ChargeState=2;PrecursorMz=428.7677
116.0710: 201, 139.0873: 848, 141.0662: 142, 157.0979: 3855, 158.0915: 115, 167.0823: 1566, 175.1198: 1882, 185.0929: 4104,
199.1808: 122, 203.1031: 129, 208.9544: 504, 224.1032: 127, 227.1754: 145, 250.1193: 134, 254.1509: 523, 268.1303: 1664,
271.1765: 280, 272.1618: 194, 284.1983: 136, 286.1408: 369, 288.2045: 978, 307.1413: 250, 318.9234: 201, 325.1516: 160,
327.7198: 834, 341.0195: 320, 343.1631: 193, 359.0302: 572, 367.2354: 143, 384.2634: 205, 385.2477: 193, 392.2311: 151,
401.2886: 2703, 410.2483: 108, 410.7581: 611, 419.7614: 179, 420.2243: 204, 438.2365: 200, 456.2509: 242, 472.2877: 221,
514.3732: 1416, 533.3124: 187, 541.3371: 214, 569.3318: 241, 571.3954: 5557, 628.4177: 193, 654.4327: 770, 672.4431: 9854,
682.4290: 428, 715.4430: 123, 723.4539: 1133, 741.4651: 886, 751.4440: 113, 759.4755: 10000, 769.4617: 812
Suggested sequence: PSTGLLIR (confidence 99%)
Formula: C38H69N11O11; Calculated monoisotopic mass: 855.5178 Da; Mass error: +3.6 ppm; Backbone bonds with an ion: 7 of 7; Organism: Homo sapiens; Observed mass: 855.521 Da
Peaks accounted for: a2 at 157.0979, y1-NH3 at 158.0915, b2-H2O at 167.0823, y1 at 175.1198, b2 at 185.0929, int. LL-CO at 199.1808, int. LL at 227.1754, int. TGL-H2O at 254.1509, b3-H2O at 268.1303, y2-NH3 at 271.1765, int. TGL at 272.1618, int. GLL at 284.1983, b3 at 286.1408, y2 at 288.2045, b4-H2O at 325.1516, y6-H2O^2+ at 327.7198, b4 at 343.1631, y3-NH3 at 384.2634, int. TGLL at 385.2477, y3 at 401.2886, p-H2O^2+ at 419.7614, b5-H2O at 438.2365, b5 at 456.2509, y4 at 514.3732, a6 at 541.3371, b6 at 569.3318, y5 at 571.3954, y6-H2O at 654.4327, y6 at 672.4431, y7-H2O at 741.4651, y7 at 759.4755

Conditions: The sample material stems from Homo sapiens. The method of fragmentation was HCD.